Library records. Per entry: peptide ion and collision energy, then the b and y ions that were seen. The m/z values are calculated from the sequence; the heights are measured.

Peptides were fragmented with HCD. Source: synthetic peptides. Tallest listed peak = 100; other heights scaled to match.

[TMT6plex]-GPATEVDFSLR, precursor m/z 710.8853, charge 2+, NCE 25
175.119 20 y1
287.192 16 b1
288.203 3 y2
375.235 2 y3
455.282 3 b3
522.303 100 y4
556.329 3 b4
567.793 3 y10²⁺
685.372 14 b5
736.399 10 y6
784.440 6 b6
865.441 2 y7
899.467 70 b7
966.489 3 y8
1046.536 3 b8
1133.568 4 b9
1134.579 9 y10
1246.652 3 b10

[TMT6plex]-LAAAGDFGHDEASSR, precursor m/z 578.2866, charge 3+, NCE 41
175.119 29 y1
262.151 7 y2
343.254 40 b1
349.183 12 y3
401.178 40 y7²⁺
414.291 50 b2
420.220 40 y4
429.689 11 y8²⁺
485.328 68 b3
503.223 4 y9²⁺
535.285 3 b9²⁺
549.263 66 y5
556.366 28 b4
589.247 1 y11²⁺
592.799 10 b10²⁺
613.387 21 b5
624.766 2 y12²⁺
657.320 3 b11²⁺
664.290 88 y6
728.414 100 b6
801.349 13 y7
858.370 18 y8
875.482 11 b7
932.504 20 b8
1005.438 6 y9
1120.465 1 y10
1177.487 3 y11
1248.524 2 y12
1319.561 1 y13

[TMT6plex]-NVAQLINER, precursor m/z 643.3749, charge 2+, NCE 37
175.119 47 y1
304.162 6 y2
344.213 48 b1
418.204 7 y3
443.282 32 b2
514.319 35 b3
531.289 7 y4
642.377 100 b4
644.373 76 y5
755.461 63 b5
772.431 12 y6
843.468 34 y7
868.545 16 b6
942.537 22 y8
982.588 9 b7

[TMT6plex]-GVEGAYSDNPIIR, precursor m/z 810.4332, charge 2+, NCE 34
175.119 46 y1
287.192 20 b1
288.203 6 y2
386.260 21 b2
498.340 19 y4
515.303 25 b3
572.324 11 b4
612.383 100 y5
643.361 25 b5
727.410 3 y6
806.425 17 b6
814.442 6 y7
893.457 6 b7
977.505 6 y8
1008.484 45 b8
1048.542 2 y9
1105.564 14 y10
1122.526 22 b9
1219.579 2 b10
1234.606 8 y11
1332.663 3 b11
1333.675 4 y12
1445.747 5 b12

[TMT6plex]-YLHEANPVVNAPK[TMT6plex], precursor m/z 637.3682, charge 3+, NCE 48
237.168 5 y2²⁺
322.192 69 b3²⁺
376.276 35 y1
386.713 68 b4²⁺
393.234 55 b1
422.232 35 b5²⁺
473.328 97 y2
479.253 34 b6²⁺
506.318 100 b2
527.780 10 b7²⁺
544.366 13 y3
643.377 31 b3
658.409 10 y4
757.477 9 y5
772.419 13 b4
843.456 5 b5
957.499 8 b6

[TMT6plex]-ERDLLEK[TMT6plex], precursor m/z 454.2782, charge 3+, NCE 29
258.161 17 b2²⁺
315.674 100 b3²⁺
372.216 17 b4²⁺
376.276 92 y1
428.758 17 b5²⁺
493.279 44 b6²⁺
501.811 18 y6²⁺
505.318 99 y2
618.402 34 y3
731.486 42 y4
846.513 8 y5

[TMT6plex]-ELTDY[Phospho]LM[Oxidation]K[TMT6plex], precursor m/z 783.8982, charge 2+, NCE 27
359.213 80 b1
376.276 45 y1
472.297 61 b2
523.311 10 y2
573.345 22 b3
604.795 3 y7²⁺
636.395 9 y3
688.371 100 b4
879.425 51 y4
931.401 8 b5
994.452 12 y5
1044.485 9 b6
1095.500 24 y6
1191.521 9 b7
1208.583 18 y7

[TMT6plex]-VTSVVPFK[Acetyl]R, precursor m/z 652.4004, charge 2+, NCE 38
175.119 86 y1
329.239 51 b1
430.286 22 b2
517.318 30 b3
589.346 38 y4
616.387 70 b4
688.414 13 y5
715.455 100 b5
787.482 12 y6
874.515 11 y7
959.576 11 b7
975.562 71 y8
1129.682 13 b8

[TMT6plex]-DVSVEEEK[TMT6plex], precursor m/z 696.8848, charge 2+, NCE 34
345.197 100 b1
376.276 57 y1
444.266 52 b2
505.318 35 y2
531.298 46 b3
630.366 33 b4
634.361 36 y3
759.409 40 b5
763.404 40 y4
862.472 21 y5
888.451 26 b6
949.504 46 y6
1017.494 19 b7
1048.572 29 y7

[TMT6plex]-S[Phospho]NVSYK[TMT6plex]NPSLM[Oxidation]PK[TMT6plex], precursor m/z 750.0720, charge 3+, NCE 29
376.276 25 y1
397.169 27 b1
459.270 9 y6²⁺
473.328 100 y2
511.211 3 b2
609.320 22 b6²⁺
610.280 14 b3
620.364 12 y3
666.342 66 b7²⁺
694.920 7 y8²⁺
714.868 6 b8²⁺
733.448 8 y4
758.384 12 b9²⁺
776.452 8 y9²⁺
814.926 10 b10²⁺
819.968 12 y10²⁺
820.480 13 y5
860.375 3 b5
888.444 9 b11²⁺
917.533 19 y6
926.524 8 y12²⁺
1031.576 8 y7

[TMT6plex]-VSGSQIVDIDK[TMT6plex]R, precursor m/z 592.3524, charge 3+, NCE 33
175.119 7 y1
266.692 100 y2²⁺
324.206 3 y3²⁺
329.239 7 b1
380.748 42 y4²⁺
416.271 2 b2
438.261 3 y5²⁺
473.292 3 b3
487.795 1 y6²⁺
532.377 7 y2
544.337 2 y7²⁺
560.324 4 b4
647.404 1 y3
651.883 1 y9²⁺
680.393 4 y10²⁺
688.383 18 b5
723.909 19 y11²⁺
760.488 2 y4
800.969 8 b11²⁺
801.467 14 b6
875.515 4 y5
900.535 3 b7
974.583 3 y6
1015.562 22 b8
1128.646 1 b9
1243.673 17 b10

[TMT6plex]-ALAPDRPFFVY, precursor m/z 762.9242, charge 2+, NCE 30
182.081 10 y1
281.150 15 y2
301.207 100 b1
414.291 83 b2
427.258 69 b6²⁺
428.218 3 y3
475.785 3 b7²⁺
485.328 99 b3
549.319 12 b8²⁺
622.853 51 b9²⁺
672.387 93 b10²⁺
697.408 45 b5
828.440 34 y6
853.509 5 b6
1040.520 21 y8
1111.557 11 y9
1224.641 8 y10

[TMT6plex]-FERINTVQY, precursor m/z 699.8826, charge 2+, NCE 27
182.081 5 y1
310.140 14 y2
377.239 4 b1
445.258 5 b5²⁺
495.782 12 b6²⁺
506.281 7 b2
545.316 23 b7²⁺
609.346 100 b8²⁺
662.382 3 b3
775.466 2 b4
889.509 2 b5
893.484 9 y7
990.557 6 b6
1022.527 4 y8
1089.625 19 b7
1217.684 2 b8